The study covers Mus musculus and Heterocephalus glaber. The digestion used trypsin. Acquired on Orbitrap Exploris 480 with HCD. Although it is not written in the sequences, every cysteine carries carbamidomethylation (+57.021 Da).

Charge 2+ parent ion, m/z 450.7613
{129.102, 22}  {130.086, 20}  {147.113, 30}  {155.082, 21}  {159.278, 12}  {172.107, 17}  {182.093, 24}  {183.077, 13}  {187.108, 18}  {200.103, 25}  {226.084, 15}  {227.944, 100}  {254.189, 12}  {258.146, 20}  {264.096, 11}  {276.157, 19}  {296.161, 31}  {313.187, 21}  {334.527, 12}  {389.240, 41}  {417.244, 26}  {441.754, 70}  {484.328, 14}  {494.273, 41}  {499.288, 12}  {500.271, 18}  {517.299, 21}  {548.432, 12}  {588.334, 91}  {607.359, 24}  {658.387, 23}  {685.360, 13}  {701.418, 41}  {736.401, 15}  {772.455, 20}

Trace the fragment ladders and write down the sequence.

The precursor has m/z 450.7613 and charge 2+, which gives a neutral mass of 899.508 Da.

Beginning at water plus a proton (19.018), read the y ions from the C-terminus:
y1 147.113: +128.095 = K
y2 276.157: +129.044 = E
y3 389.240: +113.083 = L/I
y4 517.299: +128.059 = Q
y5 588.334: +71.035 = A
y6 701.418: +113.084 = L/I
y7 772.455: +71.037 = A
Going from the last y ion to the whole peptide (MH+): 128.06 = Q

We read the b series from the N-terminus, starting from a proton (1.007):
b2 200.103: +199.096 = perhaps A + Q (order unknown)
b3 313.187: +113.084 = L/I

QALAQLEK is the matched peptide, and its calculated mass is 899.508 Da. Note that the steps do not separate L from I.

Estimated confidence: 99%
Peaks accounted for: 129.102 y1-18 | 130.086 y1-17 | 147.113 y1 | 172.107 a2 | 182.093 b2-18 | 183.077 b2-17 | 200.103 b2 | 258.146 y2-18 | 276.157 y2 | 296.161 b3-17 | 313.187 b3 | 389.240 y3 | 441.754 precursor-18^2 | 494.273 b5-18 | 499.288 y4-18 | 500.271 y4-17 | 517.299 y4 | 588.334 y5 | 607.359 b6-18 | 701.418 y6 | 736.401 b7-18 | 772.455 y7